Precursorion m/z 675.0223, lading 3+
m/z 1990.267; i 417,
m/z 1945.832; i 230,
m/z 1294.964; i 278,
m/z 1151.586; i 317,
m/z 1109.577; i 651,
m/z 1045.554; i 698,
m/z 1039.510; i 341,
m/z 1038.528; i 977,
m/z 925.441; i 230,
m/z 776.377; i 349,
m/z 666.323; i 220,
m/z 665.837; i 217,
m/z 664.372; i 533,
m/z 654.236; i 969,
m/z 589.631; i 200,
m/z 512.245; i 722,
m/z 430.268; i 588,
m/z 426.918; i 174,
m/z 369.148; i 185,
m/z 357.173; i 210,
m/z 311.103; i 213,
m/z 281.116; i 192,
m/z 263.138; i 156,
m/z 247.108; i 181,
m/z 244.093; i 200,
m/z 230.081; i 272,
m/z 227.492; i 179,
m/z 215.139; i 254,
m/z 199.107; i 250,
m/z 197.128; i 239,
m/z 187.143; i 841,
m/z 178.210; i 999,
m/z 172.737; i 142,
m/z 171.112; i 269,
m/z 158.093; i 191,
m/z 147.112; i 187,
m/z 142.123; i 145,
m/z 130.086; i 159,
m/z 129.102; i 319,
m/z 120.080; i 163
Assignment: LTETLNELALNM(+15.99)PHPVSK
Estimated probability: 0.90
Competing matches: n/a
Molecular formula: C88H147N23O29S | Calculated mass: 2022.0456 Da | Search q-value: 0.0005 | Precursor neutral mass: 2022.045 Da
What each peak is: y1 = 147.112; y4 = 430.268; y6 = 664.372; y8 = 925.441; y9 = 1038.528; y10 = 1109.577; b2 = 215.139; y1-H2O = 129.102; y1-NH3 = 130.086; b2-H2O = 197.128; a2 = 187.143; internal-LNE = 357.173

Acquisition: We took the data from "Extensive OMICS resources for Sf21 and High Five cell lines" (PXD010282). Species listed for the study: Spodoptera frugiperda and Trichoplusia ni. The peptides come from proteins digested with trypsin. Note that fragments of known charge are reported as if singly charged.